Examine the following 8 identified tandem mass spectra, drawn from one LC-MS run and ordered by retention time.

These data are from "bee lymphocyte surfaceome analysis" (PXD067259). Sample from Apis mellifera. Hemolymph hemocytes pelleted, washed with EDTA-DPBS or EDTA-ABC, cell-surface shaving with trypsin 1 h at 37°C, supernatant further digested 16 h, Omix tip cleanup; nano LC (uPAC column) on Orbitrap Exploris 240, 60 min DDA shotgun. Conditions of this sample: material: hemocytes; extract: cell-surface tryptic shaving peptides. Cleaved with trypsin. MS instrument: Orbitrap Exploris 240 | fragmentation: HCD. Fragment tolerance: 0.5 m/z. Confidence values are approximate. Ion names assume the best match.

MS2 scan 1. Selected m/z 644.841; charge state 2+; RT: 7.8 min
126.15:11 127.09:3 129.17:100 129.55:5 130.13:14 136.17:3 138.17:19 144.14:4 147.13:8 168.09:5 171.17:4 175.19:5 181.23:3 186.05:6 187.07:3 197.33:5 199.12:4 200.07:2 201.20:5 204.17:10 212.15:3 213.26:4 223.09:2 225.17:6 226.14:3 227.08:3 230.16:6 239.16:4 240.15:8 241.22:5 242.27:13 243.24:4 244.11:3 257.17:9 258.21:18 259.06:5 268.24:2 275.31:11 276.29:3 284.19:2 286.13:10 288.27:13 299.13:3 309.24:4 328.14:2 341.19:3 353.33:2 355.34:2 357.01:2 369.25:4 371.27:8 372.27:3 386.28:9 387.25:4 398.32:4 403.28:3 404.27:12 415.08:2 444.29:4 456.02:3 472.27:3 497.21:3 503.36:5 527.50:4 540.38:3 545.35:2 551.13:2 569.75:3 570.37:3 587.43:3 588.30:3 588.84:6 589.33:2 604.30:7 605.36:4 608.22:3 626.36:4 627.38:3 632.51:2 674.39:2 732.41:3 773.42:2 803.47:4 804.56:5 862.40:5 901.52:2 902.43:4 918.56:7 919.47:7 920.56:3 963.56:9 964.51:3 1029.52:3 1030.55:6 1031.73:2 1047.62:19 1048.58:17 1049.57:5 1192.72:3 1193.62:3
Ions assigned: {"y1 +K": 147.13, "y2 +Q": 275.31, "y3 +E": 404.27, "y4 +V": 503.36, "y5 +T": 604.30, "y6 +Q": 732.41, "y7 +A": 803.47, "y8 +D": 918.56, "y9 +E": 1047.62, "b2 +LK": 242.27, "b3 +E": 371.27, "y1-H2O": 129.17, "y2-H2O": 257.17, "y2-NH3": 258.21, "y3-H2O": 386.28, "y8-NH3": 901.52, "y9-H2O": 1029.52, "y9-NH3": 1030.55, "b2-NH3": 225.17, "b3-H2O": 353.33, "b5-NH3": 540.38, "b3 isotope": 372.27, "y9-NH3 isotope": 1031.73}
Best match: LKEDAQTVEQK (high, 99%)
Mods: none | Share of listed intensity explained: 43% | Source protein: Nucleoprotein TPR (LOC412508, A0A7M7GU02)

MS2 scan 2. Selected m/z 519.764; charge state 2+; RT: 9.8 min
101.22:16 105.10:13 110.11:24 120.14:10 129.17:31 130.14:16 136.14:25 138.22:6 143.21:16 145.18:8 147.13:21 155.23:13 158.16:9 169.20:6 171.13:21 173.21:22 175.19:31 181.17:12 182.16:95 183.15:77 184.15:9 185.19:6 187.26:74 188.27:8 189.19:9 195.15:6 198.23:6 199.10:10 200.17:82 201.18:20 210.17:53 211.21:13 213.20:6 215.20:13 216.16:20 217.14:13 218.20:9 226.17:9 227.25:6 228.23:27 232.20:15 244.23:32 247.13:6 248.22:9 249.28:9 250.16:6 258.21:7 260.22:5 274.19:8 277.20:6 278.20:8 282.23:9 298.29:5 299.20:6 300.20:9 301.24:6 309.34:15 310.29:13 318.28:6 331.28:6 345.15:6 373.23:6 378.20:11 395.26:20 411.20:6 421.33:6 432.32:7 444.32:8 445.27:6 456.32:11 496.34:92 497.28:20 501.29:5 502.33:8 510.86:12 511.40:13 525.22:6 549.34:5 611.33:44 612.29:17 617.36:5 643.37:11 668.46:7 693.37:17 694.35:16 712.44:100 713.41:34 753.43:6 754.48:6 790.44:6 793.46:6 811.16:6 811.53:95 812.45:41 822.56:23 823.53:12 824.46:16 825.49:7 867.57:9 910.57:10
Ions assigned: {"y1 +R": 175.19, "y2 +G": 232.20, "y3 +Y": 395.26, "y4 +T": 496.34, "y5 +D": 611.33, "y6 +T": 712.44, "y7 +V": 811.53, "y8 +V": 910.57, "b2 +QV": 228.23, "y1-NH3": 158.16, "y2-NH3": 215.20, "y7-H2O": 793.46, "b2-H2O": 210.17, "b3-H2O": 309.34, "b4-NH3": 411.20, "b7-NH3": 790.44, "a1": 101.22, "a2": 200.17, "a3": 299.20, "precursor-H2O²⁺": 510.86, "imm. Y": 136.14, "y4 isotope": 497.28, "y5 isotope": 612.29, "y6 isotope": 713.41, "y7 isotope": 812.45}
Best match: QVVTDTYGR (high, 99%)
Mods: none | Share of listed intensity explained: 44% | Source protein: Laminin subunit alpha (LOC412663, A0A7M7MR84)

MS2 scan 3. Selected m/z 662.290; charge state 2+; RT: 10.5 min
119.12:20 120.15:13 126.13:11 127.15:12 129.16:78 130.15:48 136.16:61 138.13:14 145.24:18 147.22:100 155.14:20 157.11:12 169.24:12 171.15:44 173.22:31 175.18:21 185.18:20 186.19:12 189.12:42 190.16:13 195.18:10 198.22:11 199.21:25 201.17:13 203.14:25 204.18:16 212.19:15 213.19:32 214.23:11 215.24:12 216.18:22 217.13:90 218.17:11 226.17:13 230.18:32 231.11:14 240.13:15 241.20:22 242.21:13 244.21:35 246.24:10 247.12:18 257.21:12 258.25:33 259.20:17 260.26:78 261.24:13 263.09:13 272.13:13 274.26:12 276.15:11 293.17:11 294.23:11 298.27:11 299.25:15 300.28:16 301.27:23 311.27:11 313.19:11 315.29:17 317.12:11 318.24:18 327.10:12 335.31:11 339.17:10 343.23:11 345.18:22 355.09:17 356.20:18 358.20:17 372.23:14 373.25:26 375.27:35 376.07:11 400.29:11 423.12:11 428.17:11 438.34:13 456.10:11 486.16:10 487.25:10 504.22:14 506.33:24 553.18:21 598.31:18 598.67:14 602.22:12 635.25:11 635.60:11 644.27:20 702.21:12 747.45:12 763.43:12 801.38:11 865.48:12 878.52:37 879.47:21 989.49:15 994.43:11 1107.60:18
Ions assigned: {"y1 +K": 147.22, "y2 +I": 260.26, "y3 +D": 375.27, "y4 +M": 506.33, "y6 +QE": 763.43, "y7 +D": 878.52, "y9 +TQ": 1107.60, "b2 +TD": 217.13, "y1-H2O": 129.16, "y8-NH3": 989.49, "b2-H2O": 199.21, "b4-H2O": 428.17, "b7-NH3": 801.38, "a2": 189.12, "b3 or y5²⁺": 318.24, "y7 isotope": 879.47}
Best match: TDTQDQEMDIK (high, 99%)
Mods: none | Share of listed intensity explained: 31% | Source protein: Uncharacterized protein LOC725061 (LOC725061, A0A7M7LKI9)

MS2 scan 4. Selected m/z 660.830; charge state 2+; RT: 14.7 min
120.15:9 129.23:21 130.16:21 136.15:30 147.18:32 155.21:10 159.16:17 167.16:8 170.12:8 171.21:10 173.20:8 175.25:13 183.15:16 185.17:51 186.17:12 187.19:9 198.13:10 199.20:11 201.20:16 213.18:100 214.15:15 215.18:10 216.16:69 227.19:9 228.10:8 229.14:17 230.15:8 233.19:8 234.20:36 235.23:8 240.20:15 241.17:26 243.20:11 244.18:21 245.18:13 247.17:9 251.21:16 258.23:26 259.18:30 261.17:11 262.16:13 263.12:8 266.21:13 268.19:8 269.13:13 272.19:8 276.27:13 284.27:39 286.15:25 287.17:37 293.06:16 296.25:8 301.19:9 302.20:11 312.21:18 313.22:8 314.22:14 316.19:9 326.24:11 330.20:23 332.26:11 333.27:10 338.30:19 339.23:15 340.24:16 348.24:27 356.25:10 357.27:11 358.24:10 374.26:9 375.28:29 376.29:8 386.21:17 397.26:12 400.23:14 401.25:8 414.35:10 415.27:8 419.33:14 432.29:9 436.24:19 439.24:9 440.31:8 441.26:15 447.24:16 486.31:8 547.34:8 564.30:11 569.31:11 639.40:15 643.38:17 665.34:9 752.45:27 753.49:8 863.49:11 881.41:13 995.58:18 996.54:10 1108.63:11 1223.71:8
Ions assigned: {"y1 +K": 147.18, "y3 +IH": 397.26, "y5 +NQ": 639.40, "y6 +L": 752.45, "b2 +(pyro)-QA": 183.15, "b3 +E": 312.21, "b4 +E": 441.26, "b5 +Q": 569.31, "y1-H2O": 129.23, "y1-NH3": 130.16, "y2-H2O": 266.21, "b6-NH3": 665.34, "a2": 155.21, "y2 or a3": 284.27, "y6 isotope": 753.49}
Best match: (pyro)-QAEEQLNQIHK (fairly high, 90%)
Mods: cyclisation to pyroglutamate on the N-terminus | Share of listed intensity explained: 17% | Source protein: Importin-7 (LOC551725, A0A7M7L3C6)

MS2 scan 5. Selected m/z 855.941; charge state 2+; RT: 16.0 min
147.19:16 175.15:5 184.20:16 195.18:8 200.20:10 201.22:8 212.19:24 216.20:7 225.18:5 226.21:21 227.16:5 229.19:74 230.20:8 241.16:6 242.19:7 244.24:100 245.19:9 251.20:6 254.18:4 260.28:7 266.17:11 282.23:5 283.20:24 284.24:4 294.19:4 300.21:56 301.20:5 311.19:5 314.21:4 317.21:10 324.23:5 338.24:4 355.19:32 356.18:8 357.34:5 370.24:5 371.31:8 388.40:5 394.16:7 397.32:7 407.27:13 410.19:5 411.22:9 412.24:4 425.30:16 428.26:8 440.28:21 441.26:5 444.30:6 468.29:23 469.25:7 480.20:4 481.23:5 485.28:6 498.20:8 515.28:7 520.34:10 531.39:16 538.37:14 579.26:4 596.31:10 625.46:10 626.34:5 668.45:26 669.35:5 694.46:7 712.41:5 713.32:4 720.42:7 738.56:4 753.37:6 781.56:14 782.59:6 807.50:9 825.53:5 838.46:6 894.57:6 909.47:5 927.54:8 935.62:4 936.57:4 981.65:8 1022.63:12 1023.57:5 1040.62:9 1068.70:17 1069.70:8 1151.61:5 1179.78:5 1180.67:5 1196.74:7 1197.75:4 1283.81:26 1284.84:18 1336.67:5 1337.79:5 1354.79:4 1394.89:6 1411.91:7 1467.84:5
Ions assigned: {"y1 +K": 147.19, "y2 +P": 244.24, "y3 +I": 357.34, "y4 +S": 444.30, "y5 +S": 531.39, "y6 +H": 668.45, "y7 +I": 781.56, "y8 +I": 894.57, "y9 +S": 981.65, "y10 +S": 1068.70, "y11 +Q": 1196.74, "y12 +S": 1283.81, "y13 +Q": 1411.91, "b2 +NN": 229.19, "b3 +A": 300.21, "b4 +Q": 428.26, "b5 +S": 515.28, "b11": 1180.67, "b13 +SS": 1354.79, "b14 +I": 1467.84, "y2-H2O": 226.21, "y11-NH3": 1179.78, "y13-NH3": 1394.89, "b2-NH3": 212.19, "b3-H2O": 282.23, "b3-NH3": 283.20, "b4-H2O": 410.19, "b4-NH3": 411.22, "b5-NH3": 498.20, "b7-H2O": 712.41, "b13-H2O": 1336.67, "b6-H2O or b12-H2O²⁺": 625.46, "y6 isotope": 669.35, "y7 isotope": 782.59, "y10 isotope": 1069.70, "y11 isotope": 1197.75, "y12 isotope": 1284.84}
Best match: NNAQSQSSIIHSSIPK (high, 99%)
Mods: none | Share of listed intensity explained: 54%

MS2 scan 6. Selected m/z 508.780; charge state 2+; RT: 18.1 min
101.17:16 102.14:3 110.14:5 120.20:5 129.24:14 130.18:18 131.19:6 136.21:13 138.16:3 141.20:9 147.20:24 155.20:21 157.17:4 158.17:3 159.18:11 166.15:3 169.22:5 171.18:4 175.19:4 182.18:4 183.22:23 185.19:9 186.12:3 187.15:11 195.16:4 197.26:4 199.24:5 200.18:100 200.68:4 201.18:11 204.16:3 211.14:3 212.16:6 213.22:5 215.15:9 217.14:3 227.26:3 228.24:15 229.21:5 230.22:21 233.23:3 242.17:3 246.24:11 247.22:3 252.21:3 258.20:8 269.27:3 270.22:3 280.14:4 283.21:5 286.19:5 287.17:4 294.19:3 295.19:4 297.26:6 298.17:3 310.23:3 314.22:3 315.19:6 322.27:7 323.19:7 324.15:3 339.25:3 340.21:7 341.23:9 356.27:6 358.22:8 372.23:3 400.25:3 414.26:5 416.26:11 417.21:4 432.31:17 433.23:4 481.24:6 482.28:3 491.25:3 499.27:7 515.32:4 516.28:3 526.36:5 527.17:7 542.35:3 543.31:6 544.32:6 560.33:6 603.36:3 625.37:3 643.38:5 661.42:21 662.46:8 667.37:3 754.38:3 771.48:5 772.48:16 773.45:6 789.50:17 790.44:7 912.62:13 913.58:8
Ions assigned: {"y1 +K": 147.20, "y2 +V": 246.24, "y3 +W": 432.31, "y4 +Q": 560.33, "y5 +T": 661.42, "y6 +Q": 789.50, "b2 +NL": 228.24, "b3 +Q": 356.27, "y1-H2O": 129.24, "y1-NH3": 130.18, "y3-H2O": 414.26, "y4-NH3": 543.31, "y5-H2O": 643.38, "y6-NH3": 772.48, "b2-NH3": 211.14, "b3-NH3": 339.25, "b6-NH3": 754.38, "a2": 200.18, "imm. W": 159.18, "y3 isotope": 433.23, "y5 isotope": 662.46, "y6-NH3 isotope": 773.45, "y6 isotope": 790.44}
Best match: NLQTQWVK (high, 99%)
Mods: none | Share of listed intensity explained: 42% | Source protein: Laminin subunit gamma-1 (LOC409474, A0A7M7MQZ9)

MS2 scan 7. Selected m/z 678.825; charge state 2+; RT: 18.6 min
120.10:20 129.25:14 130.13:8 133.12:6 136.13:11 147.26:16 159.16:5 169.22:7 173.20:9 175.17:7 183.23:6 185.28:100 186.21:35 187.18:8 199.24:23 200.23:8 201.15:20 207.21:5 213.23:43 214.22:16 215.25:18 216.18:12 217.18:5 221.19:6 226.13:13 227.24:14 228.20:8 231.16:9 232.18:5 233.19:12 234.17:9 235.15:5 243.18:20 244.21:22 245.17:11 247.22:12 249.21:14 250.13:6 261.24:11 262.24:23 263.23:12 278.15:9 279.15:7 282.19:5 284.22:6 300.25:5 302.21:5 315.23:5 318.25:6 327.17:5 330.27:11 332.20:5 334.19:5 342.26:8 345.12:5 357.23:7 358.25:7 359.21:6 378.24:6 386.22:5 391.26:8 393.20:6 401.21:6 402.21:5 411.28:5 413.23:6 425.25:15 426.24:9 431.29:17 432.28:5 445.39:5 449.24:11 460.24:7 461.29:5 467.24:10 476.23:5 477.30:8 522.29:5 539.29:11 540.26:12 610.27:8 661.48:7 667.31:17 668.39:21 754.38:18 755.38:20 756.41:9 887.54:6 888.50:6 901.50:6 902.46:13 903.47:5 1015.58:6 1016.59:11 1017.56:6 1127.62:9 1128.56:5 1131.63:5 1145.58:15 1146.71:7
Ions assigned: {"y1 +K": 147.26, "y2 +D": 262.24, "y3 +Y": 425.25, "y4 +N": 539.29, "y5 +A": 610.27, "y6 +G": 667.31, "y6²⁺": 334.19, "y7 +S": 754.38, "y8 +F": 901.50, "y9 +N": 1015.58, "b2 +VL": 213.23, "b3 +E": 342.26, "y1-H2O": 129.25, "y2-H2O": 244.21, "y4-NH3": 522.29, "a2": 185.28, "imm. F": 120.10, "imm. Y": 136.13}
Best match: VLENFSGANYDK (high, 99%)
Mods: none | Share of listed intensity explained: 32% | Source protein: Thioredoxin (409451, A0A7M7GAL3)

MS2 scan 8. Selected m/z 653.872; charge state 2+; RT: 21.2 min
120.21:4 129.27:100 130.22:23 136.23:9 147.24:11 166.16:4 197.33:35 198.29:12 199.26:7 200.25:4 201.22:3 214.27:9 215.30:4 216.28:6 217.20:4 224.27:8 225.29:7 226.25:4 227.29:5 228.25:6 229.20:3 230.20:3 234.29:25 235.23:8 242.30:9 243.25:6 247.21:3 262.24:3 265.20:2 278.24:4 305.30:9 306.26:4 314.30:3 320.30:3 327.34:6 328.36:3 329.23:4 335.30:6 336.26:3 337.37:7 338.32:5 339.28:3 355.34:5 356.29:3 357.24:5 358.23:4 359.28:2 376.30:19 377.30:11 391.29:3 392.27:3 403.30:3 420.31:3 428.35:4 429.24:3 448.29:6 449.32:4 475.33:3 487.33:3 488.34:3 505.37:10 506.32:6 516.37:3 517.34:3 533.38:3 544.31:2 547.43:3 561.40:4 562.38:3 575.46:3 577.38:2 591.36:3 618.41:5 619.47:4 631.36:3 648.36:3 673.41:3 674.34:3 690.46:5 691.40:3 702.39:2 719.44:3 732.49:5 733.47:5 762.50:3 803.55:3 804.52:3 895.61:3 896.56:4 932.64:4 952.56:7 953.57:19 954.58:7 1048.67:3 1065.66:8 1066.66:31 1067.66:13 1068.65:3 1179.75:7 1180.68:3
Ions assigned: {"y1 +K": 147.24, "y2 +S": 234.29, "y3 +A": 305.30, "y4 +A": 376.30, "y5 +E": 505.37, "y6 +L": 618.41, "y7 +N": 732.49, "y8 +Y": 895.61, "y9 +G": 952.56, "y10 +L": 1065.66, "b2 +KI": 242.30, "b3 +L": 355.34, "b5 +GY": 575.46, "y1-H2O": 129.27, "y2-H2O": 216.28, "y5-H2O": 487.33, "y10-NH3": 1048.67, "b2-H2O": 224.27, "b3-H2O": 337.37, "a2": 214.27, "a3": 327.34, "a5": 547.43, "imm. Y": 136.23}
Best match: KILGYNLEAASK (high, 99%)
Mods: none | Share of listed intensity explained: 40% | Source protein: Hexamerin 70a (Hex70a, A0A8U0WQF3)